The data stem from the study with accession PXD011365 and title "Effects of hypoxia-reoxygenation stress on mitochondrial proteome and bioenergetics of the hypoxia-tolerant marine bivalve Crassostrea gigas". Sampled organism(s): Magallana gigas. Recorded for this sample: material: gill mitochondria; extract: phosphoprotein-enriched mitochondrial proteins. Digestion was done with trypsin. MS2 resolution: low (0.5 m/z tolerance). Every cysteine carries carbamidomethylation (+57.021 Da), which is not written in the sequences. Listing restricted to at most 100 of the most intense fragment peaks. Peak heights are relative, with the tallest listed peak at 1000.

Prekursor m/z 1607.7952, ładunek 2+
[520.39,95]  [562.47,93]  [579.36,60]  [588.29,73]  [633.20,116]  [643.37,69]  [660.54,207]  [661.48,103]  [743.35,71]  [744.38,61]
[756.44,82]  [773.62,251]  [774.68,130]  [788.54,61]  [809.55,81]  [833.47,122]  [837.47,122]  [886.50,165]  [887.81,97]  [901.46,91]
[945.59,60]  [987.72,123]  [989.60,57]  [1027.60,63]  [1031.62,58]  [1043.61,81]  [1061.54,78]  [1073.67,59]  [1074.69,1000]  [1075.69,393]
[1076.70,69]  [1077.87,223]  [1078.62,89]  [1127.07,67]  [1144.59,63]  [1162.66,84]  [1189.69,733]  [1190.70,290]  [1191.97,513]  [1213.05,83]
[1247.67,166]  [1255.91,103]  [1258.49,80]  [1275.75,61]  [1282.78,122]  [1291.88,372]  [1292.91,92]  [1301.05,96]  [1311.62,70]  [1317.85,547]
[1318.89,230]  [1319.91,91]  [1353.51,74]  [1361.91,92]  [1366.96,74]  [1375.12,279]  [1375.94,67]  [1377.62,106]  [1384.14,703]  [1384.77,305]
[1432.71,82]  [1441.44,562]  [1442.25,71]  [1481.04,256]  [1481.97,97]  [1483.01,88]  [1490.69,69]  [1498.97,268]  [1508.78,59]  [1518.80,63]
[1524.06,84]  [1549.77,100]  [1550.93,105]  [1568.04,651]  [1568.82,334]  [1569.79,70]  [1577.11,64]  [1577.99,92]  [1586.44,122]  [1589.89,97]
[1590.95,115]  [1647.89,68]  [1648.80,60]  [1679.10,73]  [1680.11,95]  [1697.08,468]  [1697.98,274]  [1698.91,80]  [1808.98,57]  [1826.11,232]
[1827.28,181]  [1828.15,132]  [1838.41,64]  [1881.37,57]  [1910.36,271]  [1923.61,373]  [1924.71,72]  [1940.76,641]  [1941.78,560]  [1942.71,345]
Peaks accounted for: y(5)+ 660.54 | y(6)+ 773.62 | y(8)+ 987.72 | y(9)+ 1074.69 | y(10)+ 1189.69 | y(11)+ 1317.85 | y(12)+ 1481.04 | y(13)+ 1568.04 | y(14)+ 1697.08 | y(15)+ 1826.11 | y(18)++ 1077.87 | y(20)++ 1191.97 | y(22)++ 1291.88 | y(24)++ 1384.14 | y(25)++ 1441.44 | y(26)++ 1498.97 | b(5)+ 520.39 | b(8)+ 833.47 | b(10)+ 1061.54 | b(11)+ 1162.66 | b(12)+ 1275.75 | b(14)+ 1518.80 | b(15)+ 1647.89 | y(13)-NH3+ 1550.93 | y(14)-H2O+ 1679.10 | y(15)-NH3+ 1808.98 | b(10)-H2O+ 1043.61 | b(11)-H2O+ 1144.59 | y(5)+ isotope 661.48 | y(6)+ isotope 774.68 | y(9)+ isotope 1075.69 | y(10)+ isotope 1190.70 | y(11)+ isotope 1318.89 | y(12)+ isotope 1481.97 | b(15)+ isotope 1648.80 | y(14)+ isotope 1697.98 | y(15)+ isotope 1827.28
Peptide call: AFDDAIAELDTLNEESYKDSTLIMQLLR [0.99]
Chemical formula: C140H224N34O50S; Cleavages seen: 19 of 27; Measured neutral mass: 3213.576 Da; Order not shown by the fragments: A1-F2, A7-E8, L9-D10, T21-L22, M24-R28